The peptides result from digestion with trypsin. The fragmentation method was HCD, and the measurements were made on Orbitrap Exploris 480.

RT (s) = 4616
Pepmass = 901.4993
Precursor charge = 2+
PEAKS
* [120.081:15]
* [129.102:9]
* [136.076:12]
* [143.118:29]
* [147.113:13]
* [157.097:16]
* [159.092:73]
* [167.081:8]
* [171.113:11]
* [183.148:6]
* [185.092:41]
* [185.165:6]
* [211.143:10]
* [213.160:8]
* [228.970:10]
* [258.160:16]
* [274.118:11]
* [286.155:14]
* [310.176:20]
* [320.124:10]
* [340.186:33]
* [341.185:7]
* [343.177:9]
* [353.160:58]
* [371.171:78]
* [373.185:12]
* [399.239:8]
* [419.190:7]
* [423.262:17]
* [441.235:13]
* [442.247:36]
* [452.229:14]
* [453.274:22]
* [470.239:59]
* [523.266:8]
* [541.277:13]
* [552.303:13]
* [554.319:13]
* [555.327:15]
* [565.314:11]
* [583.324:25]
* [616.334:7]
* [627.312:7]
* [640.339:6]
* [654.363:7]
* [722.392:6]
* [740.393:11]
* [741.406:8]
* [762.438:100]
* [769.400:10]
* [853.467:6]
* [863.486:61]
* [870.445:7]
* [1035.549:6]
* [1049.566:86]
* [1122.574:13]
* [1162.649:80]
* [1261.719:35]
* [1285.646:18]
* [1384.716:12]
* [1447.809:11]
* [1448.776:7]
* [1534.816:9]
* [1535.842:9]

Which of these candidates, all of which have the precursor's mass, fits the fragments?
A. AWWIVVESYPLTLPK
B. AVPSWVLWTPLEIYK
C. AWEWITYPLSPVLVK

AVPSWVLWTPLEIYK, option B. Matched b and y ions per candidate: 1 for A, 14 for B and 1 for C.

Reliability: 99%
Peak labels: 762.438 y(6) | 1049.566 y(8) | 1162.649 y(9) | 371.171 int PSW | 159.092 imm(W) | 863.486 y(7) | 470.239 int VPSW | 353.160 int PSW-H2O | 185.092 int PS | 1261.719 y(10) | 340.186 int PLE | 143.118 a(2) | 583.324 int PSWVL | 453.274 int PLEI | 310.176 y(2) | 423.262 y(3) | 258.160 int WV-CO | 157.097 int PS-CO | 286.155 int WV | 147.113 y(1) | 541.277 b(5) | 552.303 y(4) | 441.235 int TPLE | 136.076 imm(Y) | 373.185 int SWV | 274.118 int SW | 1447.809 y(11) | 171.113 b(2) | 769.400 int PSWVLW | 211.143 int PL | 129.102 y(1)-H2O | 1534.816 y(12) | 167.081 int PS-H2O | 523.266 b(5)-H2O | 213.160 int VL | 399.239 int WVL | 616.334 int PLEIY | 640.339 b(6) | 183.148 int PL-CO | 185.165 int VL-CO